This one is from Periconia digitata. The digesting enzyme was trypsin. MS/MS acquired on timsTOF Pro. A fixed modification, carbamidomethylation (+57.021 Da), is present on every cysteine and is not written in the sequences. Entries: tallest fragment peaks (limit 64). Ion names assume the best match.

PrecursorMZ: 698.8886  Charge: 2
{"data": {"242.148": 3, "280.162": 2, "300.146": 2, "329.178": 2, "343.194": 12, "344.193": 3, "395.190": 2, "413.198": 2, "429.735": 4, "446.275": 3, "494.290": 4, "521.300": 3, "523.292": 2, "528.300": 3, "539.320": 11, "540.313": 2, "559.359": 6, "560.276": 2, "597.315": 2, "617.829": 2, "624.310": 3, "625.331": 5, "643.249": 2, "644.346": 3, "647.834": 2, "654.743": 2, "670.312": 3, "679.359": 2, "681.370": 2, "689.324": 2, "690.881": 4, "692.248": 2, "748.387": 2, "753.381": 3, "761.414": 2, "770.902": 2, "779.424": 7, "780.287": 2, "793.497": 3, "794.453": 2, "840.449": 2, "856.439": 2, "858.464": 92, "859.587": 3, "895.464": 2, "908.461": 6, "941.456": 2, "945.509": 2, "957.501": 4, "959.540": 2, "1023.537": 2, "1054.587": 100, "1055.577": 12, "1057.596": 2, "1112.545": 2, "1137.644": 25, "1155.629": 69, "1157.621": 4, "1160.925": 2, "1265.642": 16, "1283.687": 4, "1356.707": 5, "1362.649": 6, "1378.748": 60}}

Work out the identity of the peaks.
446.275 = y4 | 559.359 = y5 +I | 761.414 = y7 +SD | 858.464 = y8 +P | 429.735 = y8^2+ | 1054.587 = y10 +PV | 1155.629 = y11 +T | 1283.687 = y12 +Q | 242.148 = b2 +LQ | 343.194 = b3 +T | 539.320 = b5 +PV | 329.178 = y6-17^2+ | 840.449 = y8-18 | 521.300 = b5-18 | 413.198 = int PSDI

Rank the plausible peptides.
LQTPVPSDIAISR
Reliability: 99%

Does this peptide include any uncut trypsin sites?
No, none.